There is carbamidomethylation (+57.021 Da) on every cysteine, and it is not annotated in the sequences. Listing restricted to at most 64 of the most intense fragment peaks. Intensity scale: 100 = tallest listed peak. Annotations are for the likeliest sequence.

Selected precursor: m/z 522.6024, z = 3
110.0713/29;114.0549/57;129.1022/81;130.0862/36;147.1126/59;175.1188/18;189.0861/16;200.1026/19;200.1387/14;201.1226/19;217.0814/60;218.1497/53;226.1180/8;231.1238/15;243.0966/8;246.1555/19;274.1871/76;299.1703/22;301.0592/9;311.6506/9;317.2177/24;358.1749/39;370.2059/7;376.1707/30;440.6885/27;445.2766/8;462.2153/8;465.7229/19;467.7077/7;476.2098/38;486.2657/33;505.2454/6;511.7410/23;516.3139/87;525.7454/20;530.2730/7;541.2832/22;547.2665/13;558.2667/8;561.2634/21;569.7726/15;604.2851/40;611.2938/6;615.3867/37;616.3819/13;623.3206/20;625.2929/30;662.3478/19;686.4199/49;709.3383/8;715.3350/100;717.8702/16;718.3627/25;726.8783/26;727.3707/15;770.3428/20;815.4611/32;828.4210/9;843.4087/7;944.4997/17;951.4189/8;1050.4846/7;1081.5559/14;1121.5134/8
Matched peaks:
- 147.1126: y1
- 218.1497: y2
- 317.2177: y3
- 445.2766: y4
- 516.3139: y5
- 615.3867: y6
- 686.4199: y7
- 815.4611: y8
- 944.4997: y9
- 1081.5559: y10
- 541.2832: y10(2+)
- 662.3478: y12(2+)
- 726.8783: y13(2+)
- 114.0549: b1
- 243.0966: b2
- 311.6506: b5(2+)
- 376.1707: b6(2+)
- 440.6885: b7(2+)
- 951.4189: b8
- 476.2098: b8(2+)
- 1050.4846: b9
- 525.7454: b9(2+)
- 1121.5134: b10
- 561.2634: b10(2+)
- 625.2929: b11(2+)
- 129.1022: y1-H2O
- 130.0862: y1-NH3
- 200.1387: y2-H2O
- 201.1226: y2-NH3
- 717.8702: y13-H2O(2+)
- 718.3627: y13-NH3(2+)
- 604.2851: b5-H2O
- 200.1026: internal-AQ
- 299.1703: internal-VAQ
- 370.2059: internal-AVAQ
- 110.0713: imm H
Assignment: (ac)-AENKHEEAVAQVAK
Assignment confidence: 99%
Mods: acetylation on the N-terminus | Chemical formula: C66H108N20O24 | Theoretical neutral mass: 1564.7845 Da | Cleavages seen: 12 of 13

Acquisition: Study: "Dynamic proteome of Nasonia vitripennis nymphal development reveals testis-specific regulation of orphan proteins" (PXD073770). Derived from Nasonia vitripennis. Cleaved with trypsin. Spectra from Q Exactive HF.